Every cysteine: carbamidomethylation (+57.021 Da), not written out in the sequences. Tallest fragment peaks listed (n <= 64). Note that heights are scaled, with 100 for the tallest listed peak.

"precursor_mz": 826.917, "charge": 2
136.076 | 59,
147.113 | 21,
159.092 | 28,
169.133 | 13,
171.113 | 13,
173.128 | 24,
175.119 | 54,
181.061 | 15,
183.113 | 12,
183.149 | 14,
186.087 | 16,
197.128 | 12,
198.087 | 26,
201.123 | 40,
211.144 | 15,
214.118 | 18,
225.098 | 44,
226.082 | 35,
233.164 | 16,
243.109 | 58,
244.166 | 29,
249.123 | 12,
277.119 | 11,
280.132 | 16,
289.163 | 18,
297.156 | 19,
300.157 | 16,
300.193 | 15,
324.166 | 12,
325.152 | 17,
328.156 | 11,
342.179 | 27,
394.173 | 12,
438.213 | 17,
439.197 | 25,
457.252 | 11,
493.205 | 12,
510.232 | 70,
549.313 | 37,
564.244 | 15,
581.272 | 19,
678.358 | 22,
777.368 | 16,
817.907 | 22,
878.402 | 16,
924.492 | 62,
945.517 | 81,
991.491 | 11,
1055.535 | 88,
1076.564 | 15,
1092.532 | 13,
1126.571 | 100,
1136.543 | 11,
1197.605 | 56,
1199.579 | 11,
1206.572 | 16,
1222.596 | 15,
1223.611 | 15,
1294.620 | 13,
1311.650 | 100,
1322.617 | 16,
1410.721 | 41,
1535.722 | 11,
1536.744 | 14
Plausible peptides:
* QNVNAAMVFEFLNR [99%]
Molecular formula: C73H113N21O21S; Explained intensity: 58%; Cleavages seen: 10 of 13; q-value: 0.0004; Observed mass: 1651.819 Da; Residues whose order the peaks leave open: Q1-N2, V8-F9, F11-L12
Interpreted peaks:
m/z 175.119: y1
m/z 186.087: NA internal
m/z 214.118: NV internal
m/z 225.098: b2-H2O
m/z 226.082: b2-NH3
m/z 243.109: b2
m/z 249.123: FE-CO internal
m/z 277.119: FE internal
m/z 289.163: y2
m/z 324.166: b3-H2O
m/z 325.152: b3-NH3
m/z 342.179: b3
m/z 438.213: b4-H2O
m/z 439.197: b4-NH3
m/z 510.232: b5-NH3
m/z 549.313: y4
m/z 581.272: b6-NH3
m/z 678.358: y5
m/z 817.907: prec-H2O++
m/z 924.492: y7
m/z 1055.535: y8
m/z 1126.571: y9
m/z 1197.605: y10
m/z 1294.620: y11-NH3
m/z 1311.650: y11
m/z 1410.721: y12

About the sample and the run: Digestion protease: trypsin. Instrument = Orbitrap Fusion Lumos.